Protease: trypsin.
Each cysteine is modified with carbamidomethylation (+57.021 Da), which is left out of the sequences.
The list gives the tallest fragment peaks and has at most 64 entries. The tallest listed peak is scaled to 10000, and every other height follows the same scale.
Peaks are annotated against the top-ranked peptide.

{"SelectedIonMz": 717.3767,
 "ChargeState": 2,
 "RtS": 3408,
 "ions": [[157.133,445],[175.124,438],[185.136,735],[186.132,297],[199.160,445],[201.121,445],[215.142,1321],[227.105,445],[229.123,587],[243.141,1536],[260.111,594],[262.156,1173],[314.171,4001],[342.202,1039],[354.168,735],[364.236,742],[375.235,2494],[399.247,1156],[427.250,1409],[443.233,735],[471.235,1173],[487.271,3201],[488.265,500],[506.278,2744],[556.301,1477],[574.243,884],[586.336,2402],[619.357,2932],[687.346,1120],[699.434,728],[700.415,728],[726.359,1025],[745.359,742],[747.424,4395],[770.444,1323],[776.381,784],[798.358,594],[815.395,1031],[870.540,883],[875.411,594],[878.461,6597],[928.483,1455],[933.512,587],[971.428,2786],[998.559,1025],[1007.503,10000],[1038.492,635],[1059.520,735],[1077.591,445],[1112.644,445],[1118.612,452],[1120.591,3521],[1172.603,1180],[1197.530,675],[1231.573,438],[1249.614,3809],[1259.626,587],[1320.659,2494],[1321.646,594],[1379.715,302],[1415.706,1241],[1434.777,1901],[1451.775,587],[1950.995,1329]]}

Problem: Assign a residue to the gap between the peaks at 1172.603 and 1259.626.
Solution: Observed 87.023, residue mass 87.032, matched to serine (S).

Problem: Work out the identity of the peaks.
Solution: 262.16 [y2+ +SR], 375.24 [y3+ +L], 506.28 [y4+ +M], 619.36 [y5+ +L], 747.42 [y6+ +Q], 878.46 [y7+ +M], 1007.50 [y8+ +E], 1120.59 [y9+ +L], 1249.61 [y10+ +E], 1320.66 [y11+ +A], 314.17 [b3+ +IAE], 427.25 [b4+ +L], 556.30 [b5+ +E], 687.35 [b6+ +M], 815.40 [b7+ +Q], 928.48 [b8+ +L], 1059.52 [b9+ +M], 1172.60 [b10+ +L], 1259.63 [b11+ +S], 488.27 [y4-H2O+], 798.36 [b7-NH3+], 157.13 [a2+], 201.12 [int LS]

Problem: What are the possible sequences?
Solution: IAELEMQLMLSR, confident, 99%